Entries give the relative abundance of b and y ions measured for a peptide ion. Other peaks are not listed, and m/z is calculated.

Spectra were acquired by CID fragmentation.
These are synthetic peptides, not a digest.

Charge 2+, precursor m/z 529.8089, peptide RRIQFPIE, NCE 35
261.14,80 = y(2)
277.68,107 = b(4)^2
313.21,120 = b(2)
351.21,160 = b(5)^2
358.20,426 = y(3)
399.74,786 = b(6)^2
426.29,93 = b(3)
456.28,999 = b(7)^2
505.27,253 = y(4)
554.35,120 = b(4)
701.42,146 = b(5)
746.41,27 = y(6)
798.47,27 = b(6)
902.51,40 = y(7)

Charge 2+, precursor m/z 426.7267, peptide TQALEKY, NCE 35
182.08,120 = y(1)
230.11,450 = b(2)
301.15,140 = b(3)
310.18,70 = y(2)
336.19,20 = b(6)^2
376.20,20 = y(6)^2
414.23,50 = b(4)
439.22,60 = y(3)
543.28,100 = b(5)
552.30,170 = y(4)
623.34,999 = y(5)
671.37,120 = b(6)

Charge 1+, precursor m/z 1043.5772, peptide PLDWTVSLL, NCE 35
326.17,150 = b(3)
512.25,90 = b(4)
613.30,120 = b(5)
712.37,270 = b(6)
718.41,50 = y(6)
799.40,539 = b(7)
833.44,20 = y(7)
912.48,999 = b(8)
946.52,20 = y(8)

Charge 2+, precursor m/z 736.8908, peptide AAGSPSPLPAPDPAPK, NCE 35
244.17,150 = y(2)
287.14,80 = b(4)
315.20,10 = y(3)
384.19,20 = b(5)
396.72,50 = y(8)^2
412.26,909 = y(4)
453.26,100 = y(9)^2
471.22,60 = b(6)
501.78,110 = y(10)^2
545.30,20 = y(11)^2
593.83,999 = y(12)^2
624.34,190 = y(6)
637.34,50 = y(13)^2
665.85,170 = y(14)^2
681.36,210 = b(8)
695.37,30 = y(7)
701.37,30 = y(15)^2
778.41,10 = b(9)
792.43,809 = y(8)
849.45,110 = b(10)
905.51,30 = y(9)
1002.56,460 = y(10)
1061.53,899 = b(12)
1089.59,80 = y(11)
1186.65,529 = y(12)
1229.62,100 = b(14)

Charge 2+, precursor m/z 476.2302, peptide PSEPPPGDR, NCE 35
175.12,70 = y(1)
185.09,70 = b(2)
222.61,10 = y(4)^2
271.14,100 = y(5)^2
290.15,20 = y(2)
314.13,330 = b(3)
319.67,280 = y(6)^2
347.17,60 = y(3)
384.19,60 = y(7)^2
411.19,130 = b(4)
427.70,90 = y(8)^2
444.22,250 = y(4)
508.24,50 = b(5)
541.27,160 = y(5)
605.29,120 = b(6)
638.33,999 = y(6)
662.31,40 = b(7)
767.37,150 = y(7)
777.34,30 = b(8)
854.40,100 = y(8)

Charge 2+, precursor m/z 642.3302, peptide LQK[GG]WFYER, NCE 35
242.15,200 = b(2)
304.16,80 = y(2)
467.22,440 = y(3)
484.29,629 = b(3)
521.76,549 = y(6)^2
555.27,20 = b(7)^2
585.79,340 = y(7)^2
614.29,629 = y(4)
670.37,190 = b(4)
800.37,999 = y(5)
817.44,160 = b(5)
980.50,70 = b(6)
1042.51,879 = y(6)
1109.54,100 = b(7)

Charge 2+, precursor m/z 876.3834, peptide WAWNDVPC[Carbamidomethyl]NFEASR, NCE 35
333.19,10 = y(3)
444.20,20 = b(3)
462.23,20 = y(4)
558.25,10 = b(4)
609.30,20 = y(5)
673.27,50 = b(5)
723.34,10 = y(6)
747.83,80 = y(12)^2
772.34,200 = b(6)
980.43,999 = y(8)
1079.49,100 = y(9)
1194.52,50 = y(10)
1308.56,60 = y(11)
1494.64,10 = y(12)

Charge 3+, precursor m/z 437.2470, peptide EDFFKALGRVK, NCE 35
322.22,333 = y(6)^2
386.26,333 = y(7)^2
459.30,999 = y(4)
533.33,999 = y(9)^2
572.39,166 = y(5)
582.31,500 = b(10)^2
590.85,333 = y(10)^2

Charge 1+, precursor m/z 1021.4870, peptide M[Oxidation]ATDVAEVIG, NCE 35
534.22,40 = b(5)
587.34,20 = y(6)
605.26,30 = b(6)
734.30,90 = b(7)
833.37,509 = b(8)
946.46,999 = b(9)